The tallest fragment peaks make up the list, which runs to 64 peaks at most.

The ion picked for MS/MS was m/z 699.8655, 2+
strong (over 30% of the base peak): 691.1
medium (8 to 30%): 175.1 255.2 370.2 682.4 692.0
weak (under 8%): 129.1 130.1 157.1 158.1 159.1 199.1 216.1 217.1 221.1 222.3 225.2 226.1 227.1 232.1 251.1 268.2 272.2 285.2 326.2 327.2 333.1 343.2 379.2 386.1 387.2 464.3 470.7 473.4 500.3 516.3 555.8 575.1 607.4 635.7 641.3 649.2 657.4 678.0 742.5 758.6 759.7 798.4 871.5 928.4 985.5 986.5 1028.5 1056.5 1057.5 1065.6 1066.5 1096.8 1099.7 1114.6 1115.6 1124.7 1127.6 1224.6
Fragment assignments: 157.1: y(1)-H2O; 159.1: Imm-W; 175.1: y(1); 255.2: y(2)-NH3; 268.2: b(2)-NH3; 272.2: y(2); 285.2: b(2); 326.2: y(3)-NH3; 343.2: y(3); 500.3: a(4); 641.3: b(5); 657.4: y(5); 691.1: precursor-H2O²⁺; 742.5: b(6); 758.6: y(6); 759.7: y(6) isotope; 871.5: y(7); 928.4: b(7); 985.5: y(8); 986.5: y(8) isotope; 1056.5: b(8); 1057.5: b(8) isotope; 1114.6: y(9); 1115.6: y(9) isotope; 1127.6: b(9); 1224.6: b(10)
Suggested sequence: QRENLTWQAPR - very strong, 99%
PTMs: none
Elemental formula: C60H95N21O18
Monoisotopic mass: 1397.7164 Da
Mass error: +0.0 ppm
Bond coverage: 9 of 10
Taxon: Mycolicibacterium smegmatis
Stretches of unproven order: Q1-R2

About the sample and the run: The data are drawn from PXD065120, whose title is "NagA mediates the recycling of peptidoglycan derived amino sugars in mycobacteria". The sample derives from Mycolicibacterium smegmatis. Conditions of this sample: material: whole cells; medium: Middlebrook 7H9; time: mid-exponential phase (OD600 0.8); genotype: wild type. Proteolytic enzyme: trypsin. Instrument | Orbitrap Fusion. MS2 resolution: low (0.5 m/z tolerance).